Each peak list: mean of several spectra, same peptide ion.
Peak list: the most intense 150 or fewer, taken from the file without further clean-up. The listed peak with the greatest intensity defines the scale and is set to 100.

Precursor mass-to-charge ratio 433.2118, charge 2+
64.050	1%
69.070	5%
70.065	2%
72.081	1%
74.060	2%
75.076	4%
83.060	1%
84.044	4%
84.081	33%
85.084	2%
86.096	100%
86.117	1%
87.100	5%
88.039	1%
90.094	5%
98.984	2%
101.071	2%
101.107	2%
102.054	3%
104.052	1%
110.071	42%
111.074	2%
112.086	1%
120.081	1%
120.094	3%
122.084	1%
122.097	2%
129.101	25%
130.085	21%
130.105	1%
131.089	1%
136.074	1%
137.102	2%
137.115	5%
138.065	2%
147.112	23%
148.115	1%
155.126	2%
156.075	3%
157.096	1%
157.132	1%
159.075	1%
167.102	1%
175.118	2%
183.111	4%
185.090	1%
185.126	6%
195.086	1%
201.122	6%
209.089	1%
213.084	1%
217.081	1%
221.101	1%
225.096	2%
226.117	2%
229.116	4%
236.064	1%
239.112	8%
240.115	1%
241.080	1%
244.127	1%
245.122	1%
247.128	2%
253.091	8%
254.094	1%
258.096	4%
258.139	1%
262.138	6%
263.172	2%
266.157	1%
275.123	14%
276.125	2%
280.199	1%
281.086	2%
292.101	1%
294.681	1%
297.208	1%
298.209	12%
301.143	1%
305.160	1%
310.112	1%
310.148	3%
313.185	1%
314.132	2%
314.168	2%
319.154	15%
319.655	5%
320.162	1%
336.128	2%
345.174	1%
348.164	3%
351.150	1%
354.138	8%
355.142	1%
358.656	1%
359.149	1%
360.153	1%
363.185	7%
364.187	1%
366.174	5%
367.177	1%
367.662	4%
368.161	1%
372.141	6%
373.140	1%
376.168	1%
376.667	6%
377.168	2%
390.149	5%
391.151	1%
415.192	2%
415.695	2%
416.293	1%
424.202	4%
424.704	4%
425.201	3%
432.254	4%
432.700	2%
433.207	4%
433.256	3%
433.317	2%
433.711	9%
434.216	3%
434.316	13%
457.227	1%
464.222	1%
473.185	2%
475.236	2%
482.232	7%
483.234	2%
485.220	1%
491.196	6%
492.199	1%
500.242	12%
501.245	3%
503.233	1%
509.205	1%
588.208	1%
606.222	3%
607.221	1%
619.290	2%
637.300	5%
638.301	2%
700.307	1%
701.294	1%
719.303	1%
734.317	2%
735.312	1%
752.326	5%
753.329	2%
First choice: IDHHTDK
Confidence: 99%
Close rivals: -
Mods: none
Chemical formula: C36H56N12O13
Theoretical neutral mass: 864.4090 Da
Intensity explained: 73%
Protein's organism: Mus musculus
Residues the ladder does not order: none
Fragment ions:
imm T: 74.060
imm K-NH3: 84.081
imm K-NH3 13C: 85.084
imm L/I: 86.096
imm L/I 13C: 87.100
imm D: 88.039
imm K: 101.107
imm H: 110.071
imm H 13C: 111.074
y1-H2O: 129.101
y1-NH3: 130.085
y1-H2O 13C: 130.105
y1-NH3 13C: 131.089
y1: 147.112
y1 13C: 148.115
a2: 201.122
int TD: 217.081
int HT-H2O: 221.101
int DH-CO: 225.096
b2: 229.116
int HT: 239.112
int HT 13C: 240.115
y2-H2O: 244.127
int HH-CO: 247.128
int DH: 253.091
int DH 13C: 254.094
y2: 262.138
int HH: 275.123
int HH 13C: 276.125
y5-H2O(2+): 310.148
y5(2+): 319.154
y5(2+) 13C: 319.655
y5(2+) 13C2: 320.162
int HTD-H2O: 336.128
y3-H2O: 345.174
b3-H2O: 348.164
b6-H2O(2+): 351.150
int HTD: 354.138
int HTD 13C: 355.142
y3: 363.185
y3 13C: 364.187
b3: 366.174
b3 13C: 367.177
y6-H2O(2+): 367.662
y6-H2O(2+) 13C: 368.161
int HHT: 376.168
y6(2+): 376.667
y6(2+) 13C: 377.168
int DHH: 390.149
int DHH 13C: 391.151
p-H2O(2+): 424.202
p-H2O(2+) 13C: 424.704
p-H2O(2+) 13C2: 425.201
p(2+): 433.207
a4: 475.236
y4-H2O: 482.232
y4-H2O 13C: 483.234
b4-H2O: 485.220
int DHHT: 491.196
int DHHT 13C: 492.199
y4: 500.242
y4 13C: 501.245
b4: 503.233
y5-H2O: 619.290
y5: 637.300
y5 13C: 638.301
b6-H2O: 701.294
b6: 719.303
y6-H2O: 734.317
y6-H2O 13C: 735.312
y6: 752.326
y6 13C: 753.329

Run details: Sample species: Mus musculus. Fragmentation by HCD.